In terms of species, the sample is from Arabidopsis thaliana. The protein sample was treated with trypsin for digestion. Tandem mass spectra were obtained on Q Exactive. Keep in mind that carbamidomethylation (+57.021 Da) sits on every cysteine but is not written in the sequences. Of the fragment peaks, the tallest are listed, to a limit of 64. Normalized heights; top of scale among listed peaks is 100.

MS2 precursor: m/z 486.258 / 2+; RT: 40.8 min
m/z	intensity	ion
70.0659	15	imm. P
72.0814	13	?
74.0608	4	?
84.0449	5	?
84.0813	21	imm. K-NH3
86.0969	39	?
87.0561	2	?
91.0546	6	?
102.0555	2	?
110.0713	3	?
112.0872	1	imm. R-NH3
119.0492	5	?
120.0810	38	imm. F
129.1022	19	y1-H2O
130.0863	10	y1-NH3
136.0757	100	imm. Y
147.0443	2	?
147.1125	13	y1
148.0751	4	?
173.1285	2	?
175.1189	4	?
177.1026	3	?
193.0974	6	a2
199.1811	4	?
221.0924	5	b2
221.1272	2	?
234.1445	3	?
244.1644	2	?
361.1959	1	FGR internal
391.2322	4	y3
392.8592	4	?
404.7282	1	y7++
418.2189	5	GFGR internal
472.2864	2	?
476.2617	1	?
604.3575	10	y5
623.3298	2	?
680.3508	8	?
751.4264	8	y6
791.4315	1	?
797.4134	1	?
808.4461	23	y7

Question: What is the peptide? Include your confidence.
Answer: YGFGRPFK
Assignment confidence: near certain, 99%

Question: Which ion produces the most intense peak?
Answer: m/z 136.0757 represents imm. Y, namely the immonium ion of tyrosine.